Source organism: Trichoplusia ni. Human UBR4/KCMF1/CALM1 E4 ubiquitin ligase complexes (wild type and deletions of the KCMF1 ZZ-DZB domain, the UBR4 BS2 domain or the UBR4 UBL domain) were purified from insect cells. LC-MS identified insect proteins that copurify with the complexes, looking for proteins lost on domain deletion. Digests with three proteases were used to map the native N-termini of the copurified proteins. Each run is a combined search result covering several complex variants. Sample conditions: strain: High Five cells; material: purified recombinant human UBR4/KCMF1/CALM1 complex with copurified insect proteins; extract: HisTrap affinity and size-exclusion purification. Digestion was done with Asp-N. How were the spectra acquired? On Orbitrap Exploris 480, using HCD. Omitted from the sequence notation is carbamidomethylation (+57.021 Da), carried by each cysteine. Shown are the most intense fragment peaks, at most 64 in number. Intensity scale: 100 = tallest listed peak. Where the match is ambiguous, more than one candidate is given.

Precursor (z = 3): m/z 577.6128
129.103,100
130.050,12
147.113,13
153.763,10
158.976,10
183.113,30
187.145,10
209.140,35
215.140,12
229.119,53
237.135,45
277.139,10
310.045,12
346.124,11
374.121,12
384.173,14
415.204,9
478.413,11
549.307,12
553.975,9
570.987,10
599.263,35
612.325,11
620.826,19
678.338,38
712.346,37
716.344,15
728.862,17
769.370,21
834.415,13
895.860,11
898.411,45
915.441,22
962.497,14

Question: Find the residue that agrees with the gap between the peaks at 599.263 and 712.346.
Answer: Gap: 113.083 | Match: leucine or isoleucine (L/I) | Residue mass: 113.084

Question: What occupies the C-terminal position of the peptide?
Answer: Valine, V.

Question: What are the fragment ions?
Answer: b2 = 237.14 | b3 = 384.17 | b5 = 599.26 | b6 = 712.35 | b7 = 769.37 | b8 = 898.41 | b11^2 = 620.83 | b12^2 = 678.34 | y2-18 = 229.12 | b8-64 = 834.42 | a2 = 209.14 | int LT-28 = 187.15 | int LT = 215.14 | int TDE = 346.12 | int DEE = 374.12

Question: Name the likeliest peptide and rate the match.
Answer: HVM(+15.99)TNLGEKLTDEEV [high, 99%]